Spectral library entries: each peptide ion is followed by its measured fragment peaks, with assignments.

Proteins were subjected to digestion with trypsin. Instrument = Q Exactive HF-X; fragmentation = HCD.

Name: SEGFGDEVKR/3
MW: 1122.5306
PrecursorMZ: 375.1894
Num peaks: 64
102.057 5 Imm-E
120.083 13 Imm-F
126.057 5
129.104 7
130.088 3
147.115 5
154.052 5
171.078 5
175.121 9 y1+
177.105 16
183.115 2
189.090 16 a2+
199.110 7
200.106 2
201.126 3
205.100 4
213.090 2
217.084 5 b2+
227.105 13
241.085 5
244.174 11
246.114 2 a3+
288.207 5
293.175 5
295.096 4
298.144 5
300.930 2
303.217 11 y2+
312.122 3
312.160 5
339.213 13
340.155 4
348.217 5
352.195 8 y6++
357.223 100
359.244 6
363.534 4
369.537 17
383.194 3
394.166 15
402.288 3 y3+
406.758 4
411.191 4
416.303 13
425.729 4 y7++
436.723 3
437.214 2
454.240 8 y8++
487.341 33
509.757 2 y9-H2O++
517.790 3
526.798 21
531.332 4 y4+
567.333 2
585.344 9
598.374 7
616.386 19
637.300 2
646.360 2 y5+
677.419 2
695.426 3
696.421 2
703.383 16 y6+
713.440 53
Posterior probability: 99%